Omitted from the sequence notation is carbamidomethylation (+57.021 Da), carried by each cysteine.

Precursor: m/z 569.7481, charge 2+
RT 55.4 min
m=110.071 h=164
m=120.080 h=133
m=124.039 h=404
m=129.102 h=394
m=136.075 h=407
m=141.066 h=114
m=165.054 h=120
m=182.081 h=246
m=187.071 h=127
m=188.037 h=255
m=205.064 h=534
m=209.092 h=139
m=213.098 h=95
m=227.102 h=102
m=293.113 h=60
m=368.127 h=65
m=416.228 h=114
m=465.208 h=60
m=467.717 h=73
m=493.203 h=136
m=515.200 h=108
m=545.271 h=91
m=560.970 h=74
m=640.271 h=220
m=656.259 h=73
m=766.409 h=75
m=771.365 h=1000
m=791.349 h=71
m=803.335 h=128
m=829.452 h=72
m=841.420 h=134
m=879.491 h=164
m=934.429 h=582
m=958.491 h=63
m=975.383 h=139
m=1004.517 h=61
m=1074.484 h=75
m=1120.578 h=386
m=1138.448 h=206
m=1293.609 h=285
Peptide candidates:
- GM[+15.9949]YPEEHFI | firm
Modifications: oxidation on M2; Theoretical neutral mass: 1137.4801 Da; Mass error: +1.4 ppm; Bond coverage: 4 of 8; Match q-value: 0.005; Protein match: Polyunsaturated fatty acid 5-lipoxygenase (ALOX5, P09917); Neutral mass: 1137.482 Da; Order taken from the database: G1-M2, P4-E5, H7-I9
Peak annotations:
m=110.071 h=164 "Imm-H"
m=120.080 h=133 "Imm-F"
m=124.039 h=404 "n/a"
m=129.102 h=394 "n/a"
m=136.075 h=407 "Imm-Y"
m=141.066 h=114 "b2-CH4SO"
m=165.054 h=120 "n/a"
m=182.081 h=246 "n/a"
m=187.071 h=127 "n/a"
m=188.037 h=255 "n/a"
m=205.064 h=534 "b2"
m=209.092 h=139 "PE-H2O internal"
m=213.098 h=95 "n/a"
m=227.102 h=102 "PE internal"
m=293.113 h=60 "n/a"
m=368.127 h=65 "b3"
m=416.228 h=114 "y3"
m=465.208 h=60 "n/a"
m=467.717 h=73 "y7 2+"
m=493.203 h=136 "PEEH internal"
m=515.200 h=108 "n/a"
m=545.271 h=91 "y4"
m=560.970 h=74 "n/a"
m=640.271 h=220 "PEEHF internal"
m=656.259 h=73 "n/a"
m=766.409 h=75 "n/a"
m=771.365 h=1000 "y6"
m=791.349 h=71 "n/a"
m=803.335 h=128 "n/a"
m=829.452 h=72 "n/a"
m=841.420 h=134 "n/a"
m=879.491 h=164 "n/a"
m=934.429 h=582 "y7"
m=958.491 h=63 "n/a"
m=975.383 h=139 "n/a"
m=1004.517 h=61 "n/a"
m=1074.484 h=75 "n/a"
m=1120.578 h=386 "n/a"
m=1138.448 h=206 "n/a"
m=1293.609 h=285 "n/a"

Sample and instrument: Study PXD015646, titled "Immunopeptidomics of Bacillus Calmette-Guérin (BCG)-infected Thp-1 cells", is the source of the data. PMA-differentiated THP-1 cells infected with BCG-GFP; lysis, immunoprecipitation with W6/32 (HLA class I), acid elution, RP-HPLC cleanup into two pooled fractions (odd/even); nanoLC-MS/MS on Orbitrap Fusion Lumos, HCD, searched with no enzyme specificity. Conditions of this sample: organism: Homo sapiens infected with Mycobacterium bovis BCG; strain: THP-1; material: macrophage-like cells (PMA-differentiated); treatment: infection with BCG-GFP; extract: HLA class I-bound peptides (W6/32 immunoprecipitation); fraction: pooled even HPLC fractions. The workflow contained no protease digestion step. The instrument in this experiment was Orbitrap Fusion Lumos.